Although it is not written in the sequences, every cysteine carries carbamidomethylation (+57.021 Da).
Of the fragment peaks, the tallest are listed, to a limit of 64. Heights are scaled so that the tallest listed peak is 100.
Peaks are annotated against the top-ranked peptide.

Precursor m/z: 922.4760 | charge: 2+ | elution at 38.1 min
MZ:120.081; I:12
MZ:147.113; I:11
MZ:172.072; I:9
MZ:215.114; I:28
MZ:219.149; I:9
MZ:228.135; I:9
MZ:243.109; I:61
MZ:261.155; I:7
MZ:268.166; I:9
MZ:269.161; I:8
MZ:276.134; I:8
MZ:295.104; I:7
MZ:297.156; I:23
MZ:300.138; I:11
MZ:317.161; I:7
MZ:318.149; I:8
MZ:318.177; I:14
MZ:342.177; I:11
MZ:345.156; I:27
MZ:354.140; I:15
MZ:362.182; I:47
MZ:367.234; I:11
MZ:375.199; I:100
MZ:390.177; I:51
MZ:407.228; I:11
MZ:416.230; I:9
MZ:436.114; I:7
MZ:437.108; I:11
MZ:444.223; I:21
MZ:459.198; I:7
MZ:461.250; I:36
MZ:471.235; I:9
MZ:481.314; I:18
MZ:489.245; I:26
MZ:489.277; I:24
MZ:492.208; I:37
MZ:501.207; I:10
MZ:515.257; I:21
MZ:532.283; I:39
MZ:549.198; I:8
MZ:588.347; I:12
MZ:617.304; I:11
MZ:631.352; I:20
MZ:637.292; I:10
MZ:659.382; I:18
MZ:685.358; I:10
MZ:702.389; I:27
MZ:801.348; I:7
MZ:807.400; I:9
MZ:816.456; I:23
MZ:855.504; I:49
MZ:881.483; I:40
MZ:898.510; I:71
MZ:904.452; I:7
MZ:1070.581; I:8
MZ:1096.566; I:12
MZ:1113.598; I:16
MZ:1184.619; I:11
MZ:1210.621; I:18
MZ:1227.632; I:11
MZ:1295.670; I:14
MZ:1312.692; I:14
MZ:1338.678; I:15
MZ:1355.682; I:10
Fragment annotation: {"y1+": 147.113, "y3+": 261.155, "y4+": 318.177, "y5+": 375.199, "y6+": 532.283, "y7+": 631.352, "y8+": 702.389, "y10+": 898.510, "y12+": 1113.598, "y13+": 1227.632, "b3+": 172.072, "b4+": 243.109, "b5+": 390.177, "b6+": 489.245, "b7+": 617.304, "y6-NH3+": 515.257, "y8-NH3+": 685.358, "y10-NH3+": 881.483, "y12-NH3+": 1096.566, "y13-NH3+": 1210.621, "y14-NH3+": 1338.678, "b6-H2O+": 471.235, "b9-NH3+": 801.348, "a4+": 215.114, "a5+": 362.182, "a6+": 461.250, "internal-VQ": 228.135, "internal-PVA": 268.166, "internal-GAF": 276.134, "internal-VQN": 342.177, "internal-PVAV": 367.234, "F immonium": 120.081}
Call: GGGAFVQNSQPVAVR[+0.9840]GGGGK (confidence 99%)
Modified residues: citrullination on R15 | Molecular formula: C78H126N26O26 | Share of listed intensity explained: 63% | Protein match: Kinesin-1 heavy chain (KIF5B, P33176) | Organism: Homo sapiens | Neutral mass: 1842.937 Da | Order not shown by the fragments: S9-Q10, P11-V12

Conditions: Source organism: Homo sapiens. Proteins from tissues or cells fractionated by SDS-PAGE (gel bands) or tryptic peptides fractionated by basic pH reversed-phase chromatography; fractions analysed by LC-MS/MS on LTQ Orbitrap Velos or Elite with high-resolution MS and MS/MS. Conditions of this sample: clinical group: histologically normal; time: adult; material: retina; extract: basic reversed-phase peptide fractionation; method: basic reversed-phase fractionation, LTQ Orbitrap Elite; fraction: 03. Cleavage enzyme: trypsin. Dissociation method: HCD.